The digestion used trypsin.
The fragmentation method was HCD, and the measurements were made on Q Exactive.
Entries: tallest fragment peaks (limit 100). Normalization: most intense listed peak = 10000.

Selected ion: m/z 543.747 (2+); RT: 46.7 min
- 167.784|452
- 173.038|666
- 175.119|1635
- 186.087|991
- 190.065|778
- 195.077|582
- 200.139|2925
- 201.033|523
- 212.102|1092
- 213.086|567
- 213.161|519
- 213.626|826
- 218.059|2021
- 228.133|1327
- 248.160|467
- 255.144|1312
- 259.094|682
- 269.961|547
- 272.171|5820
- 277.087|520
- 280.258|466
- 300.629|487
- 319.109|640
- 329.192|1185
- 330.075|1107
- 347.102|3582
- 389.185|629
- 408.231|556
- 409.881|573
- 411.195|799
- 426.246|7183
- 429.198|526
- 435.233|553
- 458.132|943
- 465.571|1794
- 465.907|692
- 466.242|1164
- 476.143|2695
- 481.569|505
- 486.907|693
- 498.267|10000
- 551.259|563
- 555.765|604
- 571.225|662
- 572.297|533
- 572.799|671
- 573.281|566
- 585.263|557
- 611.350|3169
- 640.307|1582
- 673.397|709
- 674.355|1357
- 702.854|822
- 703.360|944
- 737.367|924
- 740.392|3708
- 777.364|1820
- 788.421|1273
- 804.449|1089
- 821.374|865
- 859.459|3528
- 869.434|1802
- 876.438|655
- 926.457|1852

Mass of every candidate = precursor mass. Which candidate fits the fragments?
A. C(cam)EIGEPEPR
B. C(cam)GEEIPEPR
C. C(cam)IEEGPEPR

Answer: B

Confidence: almost certain, 99%
Ions assigned: {"175.119": "y1", "190.065": "a2", "218.059": "b2", "255.144": "y2-NH3", "259.094": "int EE", "272.171": "y2", "319.109": "a3", "347.102": "b3", "429.198": "int GEEI", "458.132": "b4-H2O", "476.143": "b4", "498.267": "y4", "611.350": "y5", "740.392": "y6", "869.434": "y7", "926.457": "y8"}